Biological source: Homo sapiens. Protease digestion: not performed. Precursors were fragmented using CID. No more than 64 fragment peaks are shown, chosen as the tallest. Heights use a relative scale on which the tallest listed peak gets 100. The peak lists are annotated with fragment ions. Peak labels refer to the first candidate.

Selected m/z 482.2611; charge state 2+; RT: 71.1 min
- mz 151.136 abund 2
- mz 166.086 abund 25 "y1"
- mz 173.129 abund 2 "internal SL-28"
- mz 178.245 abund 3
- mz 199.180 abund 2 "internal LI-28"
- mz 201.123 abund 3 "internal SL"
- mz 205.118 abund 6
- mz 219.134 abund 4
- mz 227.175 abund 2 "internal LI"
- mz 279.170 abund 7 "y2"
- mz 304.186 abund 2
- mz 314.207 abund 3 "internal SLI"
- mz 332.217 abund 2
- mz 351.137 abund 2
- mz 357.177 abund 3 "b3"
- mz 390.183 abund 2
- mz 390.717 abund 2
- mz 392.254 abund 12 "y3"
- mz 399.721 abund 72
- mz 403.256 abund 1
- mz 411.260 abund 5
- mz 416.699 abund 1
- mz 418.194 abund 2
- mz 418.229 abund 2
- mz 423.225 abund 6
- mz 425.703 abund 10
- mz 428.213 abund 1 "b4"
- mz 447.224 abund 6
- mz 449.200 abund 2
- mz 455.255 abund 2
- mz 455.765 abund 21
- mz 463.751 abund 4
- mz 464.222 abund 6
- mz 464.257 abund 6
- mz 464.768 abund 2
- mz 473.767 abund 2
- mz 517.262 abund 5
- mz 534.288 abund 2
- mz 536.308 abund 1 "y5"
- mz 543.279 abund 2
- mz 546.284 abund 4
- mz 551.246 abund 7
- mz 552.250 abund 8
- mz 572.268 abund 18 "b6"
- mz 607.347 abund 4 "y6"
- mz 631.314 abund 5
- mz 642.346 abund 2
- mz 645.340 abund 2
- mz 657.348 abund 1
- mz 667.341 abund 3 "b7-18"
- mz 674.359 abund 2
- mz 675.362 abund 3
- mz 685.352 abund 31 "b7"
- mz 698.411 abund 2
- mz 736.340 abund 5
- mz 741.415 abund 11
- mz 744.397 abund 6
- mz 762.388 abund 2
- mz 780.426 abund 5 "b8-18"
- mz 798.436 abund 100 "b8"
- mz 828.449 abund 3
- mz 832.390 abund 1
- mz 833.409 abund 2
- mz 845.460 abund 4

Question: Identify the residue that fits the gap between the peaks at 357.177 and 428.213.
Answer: For a gap of 71.036, the match is alanine (A), with residue mass 71.037.

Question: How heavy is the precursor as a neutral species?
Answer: Computed: 962.508 Da. Method: (m/z − 1.00728) × 2.

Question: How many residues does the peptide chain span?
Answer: Number of residues: 9.

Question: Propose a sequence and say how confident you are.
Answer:
* QEVAGSLIF | 95%

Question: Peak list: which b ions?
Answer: b3, b4, b6, b7 and b8.

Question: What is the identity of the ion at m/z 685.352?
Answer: m/z 685.352 represents b7, namely the first 7 residues (QEVAGSL), charge 1+.